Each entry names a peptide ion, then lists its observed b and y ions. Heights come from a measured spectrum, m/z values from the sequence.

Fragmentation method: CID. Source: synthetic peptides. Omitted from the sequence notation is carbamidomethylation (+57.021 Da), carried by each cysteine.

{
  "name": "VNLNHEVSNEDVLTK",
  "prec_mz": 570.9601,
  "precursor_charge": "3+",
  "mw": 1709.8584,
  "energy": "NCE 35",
  "m_z": [181.126,214.119,230.660,248.160,288.174,289.656,327.203,352.695,354.177,361.245,403.711,409.716,441.246,447.227,453.232,460.313,502.767,504.249,575.340,578.305,626.284,635.817,675.818,692.839,704.383,707.347,732.360,749.381,782.884,806.402,806.416,818.425,893.448,905.457,1004.526,1007.490,1133.568,1136.533,1251.560,1270.627,1350.628,1384.670],
  "rel": [0.4,20.3,2.4,9.3,0.2,0.4,4.5,1.3,4.7,12.6,10.6,10.1,1.5,10.0,17.8,14.2,2.7,11.7,8.8,1.6,12.3,10.0,8.3,42.0,32.5,16.3,9.0,99.1,4.7,100.0,100.0,29.8,9.6,46.0,4.3,2.2,1.3,0.2,0.7,0.3,0.4,0.1],
  "annotation": ["y3^2","b2","y4^2","y2","y5^2","b5^2","b3","y6^2","b6^2","y3","b7^2","y7^2","b4","b8^2","y8^2","y4","y9^2","b9^2","y5","b5","b11^2","y11^2","b12^2","y12^2","y6","b6","b13^2","y13^2","b14^2","y14^2","b7","y7","b8","y8","y9","b9","y10","b10","b11","y11","b12","y12"]
}

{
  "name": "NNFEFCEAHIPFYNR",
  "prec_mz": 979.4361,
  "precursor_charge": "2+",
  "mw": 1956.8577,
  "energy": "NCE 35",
  "m_z": [289.162,376.162,452.225,505.204,509.267,575.225,599.294,652.273,653.803,680.293,696.346,727.338,753.827,791.859,809.430,812.303,835.359,865.393,892.380,922.415,941.346,946.489,1012.383,1017.526,1146.569,1149.442,1262.526,1306.600,1359.579,1453.668,1506.647,1582.711,1669.710,1729.779,1783.753],
  "rel": [0.5,1.3,1.7,0.8,0.4,0.8,2.3,1.6,0.7,1.5,100.0,3.4,0.7,3.0,13.3,0.7,0.8,8.1,1.7,3.1,1.6,16.8,1.5,5.9,4.2,25.2,60.7,6.7,1.3,5.8,1.6,2.2,1.4,0.6,0.8],
  "annotation": ["y2","b3","y3","b4","y8^2","b9^2","y4","b5","y10^2","b11^2","y5","y11^2","b12^2","y12^2","y6","b6","b13^2","y13^2","b14^2","y14^2","b7","y7","b8","y8","y9","b9","b10","y10","b11","y11","b12","y12","b13","y13","b14"]
}

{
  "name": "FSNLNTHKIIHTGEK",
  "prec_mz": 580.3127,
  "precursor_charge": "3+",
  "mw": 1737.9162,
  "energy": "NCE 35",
  "m_z": [235.108,276.155,286.145,333.177,342.687,349.151,399.229,407.696,434.225,462.235,463.277,471.743,528.285,531.806,571.283,576.278,584.827,639.352,653.357,677.325,684.367,695.894,703.881,732.391,752.915,796.431,796.913,797.452,814.384,925.547,942.479,1055.563,1062.605,1163.653,1168.647,1277.696,1305.706],
  "rel": [6.4,1.3,0.9,1.4,1.1,3.0,3.4,0.7,7.4,3.6,7.1,2.7,12.1,15.6,39.5,0.2,0.3,22.3,5.1,2.0,12.4,25.7,2.5,2.9,100.0,73.7,73.7,29.5,2.7,2.6,1.3,0.4,0.7,0.2,0.3,0.1,0.1],
  "annotation": ["b2","y2","y5^2","y3","y6^2","b3","y7^2","b7^2","y4","b4","y8^2","b8^2","b9^2","y9^2","y5","b5","b10^2","y11^2","b11^2","b6","y6","y12^2","b12^2","b13^2","y13^2","y14^2","b14^2","y7","b7","y8","b8","b9","y9","y10","b10","y11","b11"]
}

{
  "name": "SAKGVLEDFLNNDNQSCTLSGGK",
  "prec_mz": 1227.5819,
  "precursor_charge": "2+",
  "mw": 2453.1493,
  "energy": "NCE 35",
  "m_z": [344.193,348.188,443.261,461.272,556.345,562.320,583.759,685.388,697.802,702.344,722.350,754.344,759.365,800.415,809.382,823.394,827.878,866.910,885.392,937.441,947.483,997.450,1006.455,1051.484,1060.567,1084.500,1097.508,1126.018,1148.547,1154.529,1166.511,1174.610,1184.066,1280.554,1288.653,1394.596,1403.680,1507.681,1517.723,1645.782,1654.749,1732.814,1769.776,1892.844,1898.818,1993.892],
  "rel": [0.3,7.6,12.9,8.0,17.5,16.4,0.9,19.7,1.2,1.5,19.8,2.4,1.6,54.1,40.9,1.3,2.3,1.0,4.7,15.3,22.4,6.0,4.2,100.0,42.0,7.8,4.3,3.1,48.4,6.0,36.4,36.5,12.8,44.5,12.9,87.2,70.3,46.1,12.0,21.3,93.1,7.3,41.8,7.0,21.1,5.6],
  "annotation": ["b4","y4","b5","y5","b6","y6","y11^2","b7","y13^2","b13^2","y7","y14^2","b14^2","b8","y8","b15^2","y15^2","b16^2","y16^2","y9","b9","b18^2","y18^2","y10","b10","y20^2","b20^2","b21^2","y21^2","b22^2","y11","b11","y22^2","y12","b12","y13","b13","y14","b14","b15","y15","b16","y16","b17","y17","b18"]
}

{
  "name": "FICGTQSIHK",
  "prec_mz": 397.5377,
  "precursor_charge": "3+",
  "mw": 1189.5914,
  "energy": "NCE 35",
  "m_z": [147.113,199.132,242.648,261.160,284.172,306.677,357.201,385.711,421.190,465.727,478.212,484.288,522.269,522.750,579.260,612.346,707.318,713.394,770.416,794.350,930.446],
  "rel": [2.9,0.4,0.4,12.3,2.2,0.7,1.3,18.8,3.2,100.0,1.0,5.8,20.7,20.7,0.7,1.5,0.2,0.8,0.7,0.2,0.1],
  "annotation": ["y1","y3^2","y4^2","b2","y2","y5^2","y6^2","y7^2","b3","y8^2","b4","y4","y9^2","b9^2","b5","y5","b6","y6","y7","b7","y8"]
}

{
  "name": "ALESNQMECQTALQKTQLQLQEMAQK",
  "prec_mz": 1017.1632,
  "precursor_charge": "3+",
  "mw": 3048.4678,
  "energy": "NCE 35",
  "m_z": [314.171,346.208,401.203,424.221,477.249,488.250,515.246,606.292,643.305,659.345,723.393,734.350,774.345,787.422,843.964,847.434,879.483,903.388,917.427,930.006,975.493,981.456,994.036,1037.998,1063.418,1074.051,1088.577,1102.028,1138.572,1158.570,1191.477,1204.093,1216.635,1222.599,1268.122,1287.120,1292.525,1317.683,1325.143,1352.641,1363.562,1368.659,1388.159,1433.181,1445.778,1452.188,1476.646,1489.723,1573.837,1604.704,1686.921,1732.799,1757.958,1833.847,1859.005,1961.906,1987.064],
  "rel": [2.5,6.1,2.3,4.4,9.9,1.3,5.9,15.0,15.4,6.9,64.3,23.2,9.4,38.1,49.8,38.7,45.2,17.0,12.0,46.3,53.9,49.0,30.4,6.7,5.5,81.3,43.2,27.9,91.5,15.3,10.2,100.0,20.5,10.1,44.4,16.9,9.4,23.5,47.5,12.5,11.5,95.2,3.9,43.3,2.5,17.3,11.7,3.2,1.5,13.5,1.0,3.1,0.6,1.3,0.4,0.3,0.4],
  "annotation": ["b3","y3","b4","y7^2","y4","y8^2","b5","y5","b6","y11^2","y12^2","y6","b7","y13^2","y14^2","y7","y15^2","b8","b16^2","y16^2","y8","b17^2","y17^2","b18^2","b9","y18^2","y9","b19^2","y19^2","b20^2","b10","y20^2","y10","b21^2","y21^2","b22^2","b11","y11","y22^2","b23^2","b12","y23^2","b24^2","y24^2","y12","b25^2","b13","y25^2","y13","b14","y14","b15","y15","b16","y16","b17","y17"]
}

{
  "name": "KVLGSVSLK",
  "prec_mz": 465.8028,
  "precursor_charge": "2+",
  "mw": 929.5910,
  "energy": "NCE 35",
  "m_z": [147.113,228.171,243.158,260.197,267.168,295.679,336.208,341.255,347.229,352.221,392.750,398.276,401.755,446.297,485.308,533.329,584.377,590.351,671.409,703.435,784.493,802.503],
  "rel": [3.0,7.4,0.3,2.1,0.1,0.1,0.2,3.9,3.2,0.7,0.3,1.2,0.8,1.8,0.7,2.8,1.9,27.2,2.6,100.0,9.7,66.9],
  "annotation": ["y1","b2","b5^2","y2","y5^2","y6^2","b7^2","b3","y3","y7^2","b8^2","b4","y8^2","y4","b5","y5","b6","y6","b7","y7","b8","y8"]
}

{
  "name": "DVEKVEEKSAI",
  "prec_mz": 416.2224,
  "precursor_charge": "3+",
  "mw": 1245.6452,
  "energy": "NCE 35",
  "m_z": [132.102,203.139,215.103,274.158,286.158,290.171,344.145,350.679,388.213,418.266,452.261,472.240,479.248,516.782,547.309,558.283,566.316,571.309,676.351,700.351,775.420,829.394,903.515],
  "rel": [1.7,0.5,14.6,0.6,1.2,0.8,3.5,4.4,10.1,0.1,6.4,1.2,6.0,100.0,2.9,5.4,3.0,2.1,1.3,1.4,0.5,0.1,0.1],
  "annotation": ["y1","y2","b2","y5^2","b5^2","y3","b3","b6^2","y7^2","y4","y8^2","b4","b8^2","y9^2","y5","b10^2","y10^2","b5","y6","b6","y7","b7","y8"]
}

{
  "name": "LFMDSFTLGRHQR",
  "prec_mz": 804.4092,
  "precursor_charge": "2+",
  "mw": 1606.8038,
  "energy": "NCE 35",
  "m_z": [261.160,303.178,392.200,434.249,440.236,507.227,507.783,551.299,594.259,596.338,608.813,653.324,653.359,674.333,717.353,741.328,747.867,766.443,842.375,867.491,955.459,1012.481,1014.559,1101.591,1168.582,1216.618,1305.641,1347.659,1433.699,1494.727],
  "rel": [3.4,6.6,0.7,3.0,17.0,4.4,4.4,100.0,5.4,2.6,3.2,6.6,6.6,8.7,6.1,15.0,11.8,8.6,1.4,5.1,2.2,1.7,1.7,1.9,11.2,0.2,6.6,1.4,15.0,0.3],
  "annotation": ["b2","y2","b3","y7^2","y3","b4","y8^2","y9^2","b5","y4","y10^2","b11^2","y5","y11^2","b12^2","b6","y12^2","y6","b7","y7","b8","b9","y8","y9","b10","y10","b11","y11","b12","y12"]
}

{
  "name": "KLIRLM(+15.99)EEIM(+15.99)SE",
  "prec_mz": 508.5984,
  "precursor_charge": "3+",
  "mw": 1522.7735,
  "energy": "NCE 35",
  "m_z": [148.060,178.139,235.092,242.186,256.189,355.270,382.128,386.249,450.770,495.212,515.292,571.834,585.263,624.255,624.456,645.351,688.867,698.347,753.297,771.491,900.333,900.534,1013.417,1029.576,1142.660],
  "rel": [6.1,0.1,13.5,0.4,0.2,0.5,1.4,0.7,1.1,1.8,2.8,11.5,0.7,4.0,4.0,50.8,100.0,5.1,0.6,1.4,0.1,0.1,0.1,0.1,0.1],
  "annotation": ["y1","b3^2","y2","b2","b4^2","b3","y3","b6^2","b7^2","y4","b8^2","b9^2","y9^2","y5","b5","b10^2","b11^2","y11^2","y6","b6","y7","b7","y8","b8","b9"]
}

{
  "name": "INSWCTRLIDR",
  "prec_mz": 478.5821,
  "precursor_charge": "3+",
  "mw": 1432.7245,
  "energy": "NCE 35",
  "m_z": [175.119,202.119,228.134,258.661,290.146,315.166,336.711,387.235,403.230,459.716,467.250,501.246,516.258,516.314,560.290,572.800,603.806,630.314,660.828,661.276,672.415,762.324,773.463,918.425],
  "rel": [2.7,0.1,12.7,0.6,1.2,2.7,1.6,4.1,2.1,3.5,30.8,0.4,2.7,2.7,13.2,0.4,100.0,1.5,38.6,38.6,0.3,0.1,0.1,0.1],
  "annotation": ["y1","y3^2","b2","y4^2","y2","b3","y5^2","y6^2","y3","b7^2","y7^2","b4","b8^2","y4","y8^2","b9^2","y9^2","b10^2","y10^2","b5","y5","b6","y6","b7"]
}